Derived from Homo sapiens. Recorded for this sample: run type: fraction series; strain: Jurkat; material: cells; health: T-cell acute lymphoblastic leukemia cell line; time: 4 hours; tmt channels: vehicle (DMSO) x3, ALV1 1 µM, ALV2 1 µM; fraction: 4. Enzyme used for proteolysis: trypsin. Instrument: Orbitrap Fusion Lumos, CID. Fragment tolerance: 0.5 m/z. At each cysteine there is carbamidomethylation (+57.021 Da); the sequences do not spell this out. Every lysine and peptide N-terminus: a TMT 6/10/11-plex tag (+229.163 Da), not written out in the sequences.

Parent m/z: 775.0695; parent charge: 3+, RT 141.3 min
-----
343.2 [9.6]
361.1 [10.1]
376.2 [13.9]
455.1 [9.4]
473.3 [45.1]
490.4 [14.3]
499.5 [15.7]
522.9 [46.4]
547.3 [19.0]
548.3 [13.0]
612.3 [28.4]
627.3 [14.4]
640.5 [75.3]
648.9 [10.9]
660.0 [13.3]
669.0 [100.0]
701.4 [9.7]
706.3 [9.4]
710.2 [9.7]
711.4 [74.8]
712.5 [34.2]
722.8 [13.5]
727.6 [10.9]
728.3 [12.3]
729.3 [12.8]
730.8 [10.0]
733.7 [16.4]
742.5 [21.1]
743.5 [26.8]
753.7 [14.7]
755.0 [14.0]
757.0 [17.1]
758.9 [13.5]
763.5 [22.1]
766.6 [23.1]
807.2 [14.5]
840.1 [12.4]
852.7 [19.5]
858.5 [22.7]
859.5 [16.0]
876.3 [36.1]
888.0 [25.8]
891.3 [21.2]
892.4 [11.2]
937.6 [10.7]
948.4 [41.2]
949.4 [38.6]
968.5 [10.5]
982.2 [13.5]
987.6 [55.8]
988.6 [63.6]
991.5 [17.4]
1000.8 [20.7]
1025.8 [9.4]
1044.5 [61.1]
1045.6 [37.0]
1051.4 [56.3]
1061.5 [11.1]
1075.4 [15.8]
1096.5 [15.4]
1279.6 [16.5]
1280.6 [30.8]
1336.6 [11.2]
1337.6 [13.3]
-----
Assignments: y3 at 361.1, y5 at 627.3, y6 at 728.3, y7 at 891.3, y8 at 948.4, y11 at 1279.6, y11 2+ at 640.5, y12 at 1336.6, y12 2+ at 669.0, y18 2+ at 991.5, b1 at 343.2, b4 at 612.3, b5 at 711.4, b6 at 858.5, b7 at 987.6, b8 at 1044.5, b8 2+ at 522.9, b14-H2O 2+ at 840.1, b16 2+ or y18-H2O 2+ at 982.2, b5 M+1 at 712.5, b6 M+1 at 859.5, y7 M+1 at 892.4, b8 M+1 at 1045.6
First choice: LPTAVFEGPSFGYTEHSVR
Probability: 0.99
Chemical formula: C104[13C]4H160N25[15N]O31 | Calculated mass: 2322.1847 Da | Intensity explained: 48% | Precursor neutral mass: 2322.187 Da | Stretches of unproven order: P2-A4, P9-F11, E15-H16, S17-R19